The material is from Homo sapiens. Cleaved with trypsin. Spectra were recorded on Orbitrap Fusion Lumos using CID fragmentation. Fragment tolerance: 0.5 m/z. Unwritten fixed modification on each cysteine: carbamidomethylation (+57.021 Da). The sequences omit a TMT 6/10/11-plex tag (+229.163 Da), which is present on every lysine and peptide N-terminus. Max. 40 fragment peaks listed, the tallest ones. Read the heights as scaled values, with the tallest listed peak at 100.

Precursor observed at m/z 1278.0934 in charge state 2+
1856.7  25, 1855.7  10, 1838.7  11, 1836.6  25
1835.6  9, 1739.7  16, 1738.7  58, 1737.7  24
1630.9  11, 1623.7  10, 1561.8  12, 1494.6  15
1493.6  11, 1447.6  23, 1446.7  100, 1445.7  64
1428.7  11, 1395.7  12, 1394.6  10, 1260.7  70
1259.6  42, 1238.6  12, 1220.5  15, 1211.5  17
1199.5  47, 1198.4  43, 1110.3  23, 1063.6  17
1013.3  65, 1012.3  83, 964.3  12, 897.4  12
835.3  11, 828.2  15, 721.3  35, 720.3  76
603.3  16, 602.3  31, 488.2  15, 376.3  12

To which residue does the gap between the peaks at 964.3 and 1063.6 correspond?
Here the gap is 99.3, a match for valine (V) with its residue mass of 99.1.

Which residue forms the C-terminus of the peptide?
Lysine (K)

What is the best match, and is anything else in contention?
{"EENPES[Phospho]DGEPVVEDGTSVK": "near certain, 99%"}

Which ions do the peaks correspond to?
mz,ion
376.3,y1
488.2,b2
602.3,b3
603.3,b3 isotope
720.3,y5
721.3,y5 isotope
828.2,b5
835.3,y6
897.4,b6-H3PO4
964.3,y7
1012.3,b7-H3PO4
1013.3,b7-H3PO4 isotope
1063.6,y8
1110.3,b7
1198.4,b9-H3PO4
1259.6,y10
1394.6,b11-H3PO4
1428.7,y12-NH3
1445.7,y12
1493.6,b12-H3PO4
1737.7,b14-H3PO4
1835.6,b14
1838.7,y15-H2O
1855.7,y16-H3PO4
1856.7,y15

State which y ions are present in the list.
y1, y5, y6, y7, y8, y10, y12 and y15.

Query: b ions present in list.
b2, b3, b5, b7 and b14.

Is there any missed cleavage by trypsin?
Count: 0.